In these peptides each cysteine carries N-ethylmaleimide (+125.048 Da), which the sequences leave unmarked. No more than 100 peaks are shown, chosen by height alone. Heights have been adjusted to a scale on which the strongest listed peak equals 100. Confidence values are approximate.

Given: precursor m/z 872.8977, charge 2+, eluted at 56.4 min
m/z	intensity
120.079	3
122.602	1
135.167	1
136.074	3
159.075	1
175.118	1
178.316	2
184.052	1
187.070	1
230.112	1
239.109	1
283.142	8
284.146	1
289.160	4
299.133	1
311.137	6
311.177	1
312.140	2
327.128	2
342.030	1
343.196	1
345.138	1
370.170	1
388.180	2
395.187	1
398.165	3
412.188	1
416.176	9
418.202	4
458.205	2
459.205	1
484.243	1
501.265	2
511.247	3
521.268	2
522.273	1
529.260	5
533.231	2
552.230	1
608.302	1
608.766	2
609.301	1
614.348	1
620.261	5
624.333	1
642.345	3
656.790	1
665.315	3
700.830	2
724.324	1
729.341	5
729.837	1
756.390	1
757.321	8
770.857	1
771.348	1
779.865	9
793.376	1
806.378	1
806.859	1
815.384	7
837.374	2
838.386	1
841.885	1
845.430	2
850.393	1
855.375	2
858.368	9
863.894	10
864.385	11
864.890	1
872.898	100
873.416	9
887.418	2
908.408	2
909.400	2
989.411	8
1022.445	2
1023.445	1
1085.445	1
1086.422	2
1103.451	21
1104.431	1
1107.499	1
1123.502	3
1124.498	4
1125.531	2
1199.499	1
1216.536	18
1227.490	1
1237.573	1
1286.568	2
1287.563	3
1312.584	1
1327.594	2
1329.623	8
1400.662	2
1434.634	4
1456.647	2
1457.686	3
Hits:
1. N(+0.98)ATGALLNMTHSDENR - 99%
PTMs: deamidation on N1
Elemental formula: C69H113N23O28S
Monoisotopic mass: 1743.7846 Da
Precursor mass error: -2.2 ppm
Bond coverage: 15 of 15
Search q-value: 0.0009
Residues whose order the peaks leave open: none
Peak assignments: 159.075 is a2, 175.118 is y1, 187.070 is b2, 230.112 is internal ATG, 289.160 is y2, 327.128 is b4-H2O, 343.196 is internal TGAL, 345.138 is b4, 388.180 is a5, 398.165 is b5-H2O, 416.176 is b5, 418.202 is y3, 501.265 is a6, 511.247 is b6-H2O, 529.260 is b6, 533.231 is y4, 552.230 is y9++, 608.766 is y10++, 614.348 is a7, 620.261 is y5, 624.333 is b7-H2O, 642.345 is b7, 665.315 is y11++, 700.830 is y12++, 729.341 is y13++, 729.837 is y13++ 13C, 756.390 is b8, 757.321 is y6, 770.857 is y14-H2O++, 771.348 is y14-NH3++, 779.865 is y14++, 806.378 is y15-H2O++, 815.384 is y15++, 858.368 is y7, 863.894 is precursor-H2O++, 864.385 is precursor-NH3++, 864.890 is precursor-NH3++ 13C, 872.898 is precursor++, 887.418 is b9, 989.411 is y8, 1085.445 is y9-H2O, 1086.422 is y9-NH3, 1103.451 is y9, 1125.531 is b11, 1199.499 is y10-NH3, 1216.536 is y10, 1312.584 is y11-NH3, 1327.594 is b13, 1329.623 is y11, 1400.662 is y12, 1456.647 is b14, 1457.686 is y13

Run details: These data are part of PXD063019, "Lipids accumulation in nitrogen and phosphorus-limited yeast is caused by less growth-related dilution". The study covers Yarrowia lipolytica and Rhodotorula toruloides. Recorded for this sample: strain: IFO0880; material: cells; method: label-free data-dependent acquisition, Orbitrap Fusion Lumos. Digest: trypsin. Which fragmentation method? HCD.